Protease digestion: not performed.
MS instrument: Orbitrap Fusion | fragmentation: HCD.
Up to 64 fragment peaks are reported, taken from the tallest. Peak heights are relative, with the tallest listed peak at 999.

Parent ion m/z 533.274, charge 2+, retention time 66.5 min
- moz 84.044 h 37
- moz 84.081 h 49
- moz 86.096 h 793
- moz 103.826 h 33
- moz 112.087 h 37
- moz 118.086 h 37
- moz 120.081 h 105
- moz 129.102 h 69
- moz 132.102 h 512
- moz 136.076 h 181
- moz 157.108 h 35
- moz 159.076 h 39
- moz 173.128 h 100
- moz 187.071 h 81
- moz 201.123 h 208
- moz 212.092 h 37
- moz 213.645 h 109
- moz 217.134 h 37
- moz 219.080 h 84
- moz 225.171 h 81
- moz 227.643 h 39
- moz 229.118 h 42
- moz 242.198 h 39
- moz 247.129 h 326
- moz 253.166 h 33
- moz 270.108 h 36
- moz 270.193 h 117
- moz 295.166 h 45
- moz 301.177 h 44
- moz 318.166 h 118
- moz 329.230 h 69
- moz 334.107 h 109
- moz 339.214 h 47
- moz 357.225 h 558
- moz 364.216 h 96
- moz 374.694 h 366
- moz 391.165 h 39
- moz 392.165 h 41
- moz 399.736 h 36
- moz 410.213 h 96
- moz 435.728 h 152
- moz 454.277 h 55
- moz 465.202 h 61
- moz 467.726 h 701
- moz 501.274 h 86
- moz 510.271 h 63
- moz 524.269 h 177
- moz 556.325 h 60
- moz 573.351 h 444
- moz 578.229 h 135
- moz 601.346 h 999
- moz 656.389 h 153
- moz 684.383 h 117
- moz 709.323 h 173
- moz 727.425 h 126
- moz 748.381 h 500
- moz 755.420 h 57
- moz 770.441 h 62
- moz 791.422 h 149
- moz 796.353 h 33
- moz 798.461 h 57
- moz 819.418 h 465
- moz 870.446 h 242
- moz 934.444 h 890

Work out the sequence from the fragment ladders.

Precursor (2+) at m/z 533.274: neutral mass 1064.533 Da.

y ions, from the C-terminus, starting at water plus a proton (19.018):
y1 132.102: +113.084 = L/I
y2 247.129: +115.027 = D
y3 318.166: +71.037 = A
y4 465.202: +147.036 = M(+15.99)
y6 709.323: +244.121 = a gap (could be F + P, or L/I + M, in either order)
y7 796.353: +87.030 = S
Delta (MH+ - last y): 269.19 = a gap (could be L/I + R, in either order)

b ladder (N-terminus first), start = proton (1.007):
b2 270.193: +269.186 = a gap (could be L/I + R, in either order)
b3 357.225: +87.032 = S
b4 454.277: +97.052 = P
b5 601.346: +147.069 = F
b6 748.381: +147.035 = M(+15.99)
b7 819.418: +71.037 = A
b8 934.444: +115.026 = D
Step from the final b ion to the whole peptide (MH+ - H2O): 113.09 = L/I

Partial sequence: (269.186 Da)SPFM[Oxidation]ADL. L is written for L/I.

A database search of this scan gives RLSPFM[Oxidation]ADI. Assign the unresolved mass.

The gap of 269.186 is RL, calculated 269.185.
Peptide mass: 1064.532 Da (calculated).

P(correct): 0.99
Ions assigned: b5 (601.346), b8 (934.444), imm(L/I) (86.096), b8^2+ (467.726), b3 (357.225), y1 (132.102), b6 (748.381), b7 (819.418), a5 (573.351), b6^2+ (374.694), y2 (247.129), b8-CH4SO (870.446), int. LS (201.123), precursor-H2O^2+ (524.269), y6 (709.323), a7 (791.422), int. PFM[Oxidation]AD (578.229), y3 (318.166), b6-CH4SO (684.383), b2 (270.193), int. M[Oxidation]AD (334.107), imm(F) (120.081), int. LS-CO (173.128), b7^2+ (410.213), precursor-CH4SO^2+ (501.274), int. M[Oxidation]A (219.080), int. AD (187.071), a3 (329.230), y4 (465.202), b7-CH4SO (755.420), b4 (454.277), b3-H2O (339.214), b5^2+ (301.177), y2-H2O (229.118), int. PFM[Oxidation] (392.165), a2 (242.198), int. AD-CO (159.076), b4^2+ (227.643), imm(R-NH3) (112.087), y7 (796.353), b2-NH3 (253.166)